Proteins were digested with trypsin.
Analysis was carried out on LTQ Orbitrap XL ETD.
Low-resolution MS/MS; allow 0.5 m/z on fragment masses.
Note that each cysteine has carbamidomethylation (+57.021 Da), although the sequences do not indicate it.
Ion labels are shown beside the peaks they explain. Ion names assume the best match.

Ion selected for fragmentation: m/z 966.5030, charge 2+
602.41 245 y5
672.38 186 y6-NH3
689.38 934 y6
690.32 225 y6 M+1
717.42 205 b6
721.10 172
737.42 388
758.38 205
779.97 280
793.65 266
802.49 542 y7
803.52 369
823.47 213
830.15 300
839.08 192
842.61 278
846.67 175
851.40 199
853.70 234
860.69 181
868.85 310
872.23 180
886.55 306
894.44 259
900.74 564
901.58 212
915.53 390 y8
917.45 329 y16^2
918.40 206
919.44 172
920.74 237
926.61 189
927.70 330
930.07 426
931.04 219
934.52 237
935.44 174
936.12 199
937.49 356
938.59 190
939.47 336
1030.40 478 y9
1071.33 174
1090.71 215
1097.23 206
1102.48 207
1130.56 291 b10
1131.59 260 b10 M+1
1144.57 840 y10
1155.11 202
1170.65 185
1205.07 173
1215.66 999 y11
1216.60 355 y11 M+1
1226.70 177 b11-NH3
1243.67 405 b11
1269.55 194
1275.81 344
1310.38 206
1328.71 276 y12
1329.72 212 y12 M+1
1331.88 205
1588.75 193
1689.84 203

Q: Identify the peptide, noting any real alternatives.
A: VFLDEIANDILSEQTPK, probability 0.99

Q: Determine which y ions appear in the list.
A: y5, y6, y7, y8, y9, y10, y11, y12 and y16.